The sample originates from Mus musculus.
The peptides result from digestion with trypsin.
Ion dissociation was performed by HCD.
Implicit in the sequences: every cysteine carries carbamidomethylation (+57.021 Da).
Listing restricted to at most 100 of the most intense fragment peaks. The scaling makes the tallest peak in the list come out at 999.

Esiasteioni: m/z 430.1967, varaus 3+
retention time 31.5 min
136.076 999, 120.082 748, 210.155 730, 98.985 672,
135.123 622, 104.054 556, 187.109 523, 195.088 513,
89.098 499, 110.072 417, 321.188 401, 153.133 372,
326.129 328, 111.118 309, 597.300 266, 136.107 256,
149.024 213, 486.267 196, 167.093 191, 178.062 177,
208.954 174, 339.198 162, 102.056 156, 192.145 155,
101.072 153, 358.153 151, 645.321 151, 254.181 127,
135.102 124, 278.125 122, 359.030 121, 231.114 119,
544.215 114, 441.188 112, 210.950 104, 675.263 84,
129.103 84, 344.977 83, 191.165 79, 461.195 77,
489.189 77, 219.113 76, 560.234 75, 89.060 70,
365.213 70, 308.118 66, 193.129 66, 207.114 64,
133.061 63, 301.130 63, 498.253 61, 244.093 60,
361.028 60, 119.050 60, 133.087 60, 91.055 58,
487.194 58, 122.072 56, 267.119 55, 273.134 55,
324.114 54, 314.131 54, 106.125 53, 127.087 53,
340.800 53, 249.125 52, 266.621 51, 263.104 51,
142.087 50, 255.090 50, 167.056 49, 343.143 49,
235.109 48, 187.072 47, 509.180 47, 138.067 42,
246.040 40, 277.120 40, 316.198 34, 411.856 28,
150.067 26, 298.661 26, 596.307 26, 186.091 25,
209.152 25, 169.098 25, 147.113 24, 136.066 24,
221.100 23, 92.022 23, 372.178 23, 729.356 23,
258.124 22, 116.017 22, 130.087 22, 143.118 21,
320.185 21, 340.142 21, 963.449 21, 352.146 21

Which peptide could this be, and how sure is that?
MGHYADQFEGK[Label:13C(6)] - firm, 99%

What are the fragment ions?
153.13	y1
210.16	y2
339.20	y3
486.27	y4
729.36	y6
963.45	y8
326.13	b3
489.19	b4
560.23	b5
675.26	b6
135.12	y1-18
136.11	y1-17
192.15	y2-18
193.13	y2-17
321.19	y3-18
596.31	y5-18
597.30	y5-17
298.66	y5-18^2+
308.12	b3-18
461.20	a4
167.09	int(GH-28)
187.07	int(AD)
195.09	int(GH)
207.11	int(YA-28)
235.11	int(YA)
244.09	int(DQ)
249.13	int(FE-28)
273.13	int(HY-28)
277.12	int(FE)
301.13	int(HY)
358.15	int(GHY)
487.19	int(HYAD)
101.07	Imm-Q
102.06	Imm-E
104.05	Imm-M
110.07	Imm-H
120.08	Imm-F
136.08	Imm-Y

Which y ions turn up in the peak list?
y1, y2, y3, y4, y6 and y8.

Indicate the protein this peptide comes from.
Pancreatic lipase-related protein 2 (Pnliprp2, P17892), residues 339 to 349.

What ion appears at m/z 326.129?
Ion b3 is the peak at m/z 326.129: the first 3 residues (MGH), charge 1+.